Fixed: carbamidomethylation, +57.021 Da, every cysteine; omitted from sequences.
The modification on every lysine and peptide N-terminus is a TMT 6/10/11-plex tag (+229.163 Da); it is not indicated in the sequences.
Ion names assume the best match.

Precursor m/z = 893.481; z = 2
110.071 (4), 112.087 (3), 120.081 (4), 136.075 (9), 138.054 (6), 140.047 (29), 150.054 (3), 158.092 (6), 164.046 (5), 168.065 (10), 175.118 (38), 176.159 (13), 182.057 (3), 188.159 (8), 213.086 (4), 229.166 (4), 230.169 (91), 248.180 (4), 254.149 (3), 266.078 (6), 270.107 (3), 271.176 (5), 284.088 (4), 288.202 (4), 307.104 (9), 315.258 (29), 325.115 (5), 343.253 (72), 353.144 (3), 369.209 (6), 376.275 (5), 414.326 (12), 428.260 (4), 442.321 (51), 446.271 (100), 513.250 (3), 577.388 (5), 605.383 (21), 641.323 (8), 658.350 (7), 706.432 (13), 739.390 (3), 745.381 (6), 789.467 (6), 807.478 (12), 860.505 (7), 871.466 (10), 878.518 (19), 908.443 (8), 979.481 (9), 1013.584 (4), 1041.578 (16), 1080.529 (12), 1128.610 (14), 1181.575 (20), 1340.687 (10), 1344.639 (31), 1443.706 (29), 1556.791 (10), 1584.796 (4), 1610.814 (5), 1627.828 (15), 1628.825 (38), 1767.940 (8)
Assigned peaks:
175.118,y(1)
288.202,y(2)
446.271,y(4)
658.350,y(6)
745.381,y(7)
908.443,y(8)
979.481,y(9)
1080.529,y(10)
1181.575,y(11)
1344.639,y(12)
1443.706,y(13)
343.253,b(1)
442.321,b(2)
605.383,b(3)
706.432,b(4)
807.478,b(5)
878.518,b(6)
1041.578,b(7)
1128.610,b(8)
1340.687,b(10)
158.092,y(1)-NH3
271.176,y(2)-NH3
428.260,y(4)-H2O
641.323,y(6)-NH3
789.467,b(5)-H2O
860.505,b(6)-H2O
315.258,a(1)
414.326,a(2)
577.388,a(3)
1013.584,a(7)
213.086,PD internal
270.107,PDG internal
112.087,Imm-R-NH3
136.075,Imm-Y
230.169,whole tag
Possible sequences:
* LVYTTAYSPDGTLR (0.99)
Modified residues: only the fixed ones
Intensity explained: 75%
Neutral mass: 1784.947 Da
Order not fixed by the main ion series: P9-D10, G11-T12

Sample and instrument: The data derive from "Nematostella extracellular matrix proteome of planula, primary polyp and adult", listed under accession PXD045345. The sample under study is from Nematostella vectensis. The protease used was trypsin. Instrument = Q Exactive.